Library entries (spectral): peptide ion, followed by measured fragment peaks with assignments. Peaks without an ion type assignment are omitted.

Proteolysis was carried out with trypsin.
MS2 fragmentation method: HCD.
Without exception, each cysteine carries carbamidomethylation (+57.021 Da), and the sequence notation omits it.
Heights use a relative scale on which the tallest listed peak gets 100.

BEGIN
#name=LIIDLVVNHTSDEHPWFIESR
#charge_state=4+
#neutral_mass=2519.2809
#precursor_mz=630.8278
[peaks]
175.119  9.2 <y1>
199.180  100.0 <a2>
227.175  31.4 <b2>
262.150  24.8 <y2>
328.186  12.4 <internal DLV>
342.202  39.4 <internal IID>
391.195  8.3 <y3>
441.272  7.4 <internal IDLV>
467.742  27.1 <y7^2>
504.276  11.4 <y4>
651.349  36.2 <y5>
727.685  7.8 <y18^3>
752.348  11.7 <y12^2>
820.879  15.0 <y13^2>
821.380  18.7 <y13^2 13C>
837.427  19.6 <y6>
877.897  18.6 <y14^2>
927.426  14.4 <y15^2>
934.478  79.4 <y7>
1071.537  10.7 <y8>
1200.577  7.3 <y9>
1201.577  7.9 <y9 13C>
1402.645  12.3 <y11>
END
Probability correct: 0.99

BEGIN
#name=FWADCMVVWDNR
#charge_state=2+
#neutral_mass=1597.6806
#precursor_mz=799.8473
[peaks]
159.092  20.5 <immonium W>
175.118  8.4 <y1>
258.121  2.0 <internal WA>
272.134  10.4 <y2-NH3>
276.066  2.3 <internal DC>
289.162  61.7 <y2>
292.077  2.0 <internal CM>
306.160  55.3 <a2>
334.155  41.4 <b2>
347.103  9.2 <internal ADC>
373.151  6.3 <internal WAD>
391.149  7.2 <internal CMV>
404.190  11.5 <y3>
407.105  4.7 <internal DCM>
520.222  5.6 <b4>
573.240  8.2 <y4-NH3>
590.267  35.2 <y4>
689.336  45.9 <y5>
788.403  31.1 <y6>
811.288  2.7 <b6>
919.446  22.9 <y7>
1079.475  40.4 <y8>
1194.504  44.8 <y9>
1248.514  2.5 <y10-NH3>
1265.540  100.0 <y10>
END
Probability correct: 0.99

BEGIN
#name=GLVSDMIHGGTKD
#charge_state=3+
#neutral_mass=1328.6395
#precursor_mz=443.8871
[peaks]
143.118  100.0 <a2>
159.112  13.1 <internal VS-CO>
171.112  34.4 <b2>
173.092  3.6 <y3-H2O^2>
175.071  4.9 <internal SD-CO>
187.107  9.0 <internal VS>
195.087  4.8 <internal HG>
203.066  7.8 <internal SD>
230.150  4.8 <internal TK>
252.109  4.0 <internal HGG>
262.139  9.1 <y2>
284.124  6.5 <internal VSD-H2O>
302.134  17.2 <internal VSD>
307.648  9.3 <y6^2>
334.106  18.2 <internal SDM>
353.156  8.6 <internal HGGT>
364.190  4.2 <y7^2>
420.208  5.5 <y4>
429.709  11.2 <y8^2>
459.220  3.6 <y5-H2O>
477.229  34.5 <y5>
487.224  5.1 <y9^2>
521.736  3.6 <y10-H2O^2>
522.233  3.8 <y10-H2O^2 13C>
530.740  26.7 <y10^2>
580.275  6.0 <y11^2>
580.771  6.3 <y11^2 13C>
596.281  5.6 <y6-H2O>
614.287  51.1 <y6>
727.371  16.7 <y7>
840.402  4.2 <y8-H2O>
858.404  12.7 <y8>
973.440  12.6 <y9>
1060.472  14.8 <y10>
END
Probability correct: 0.99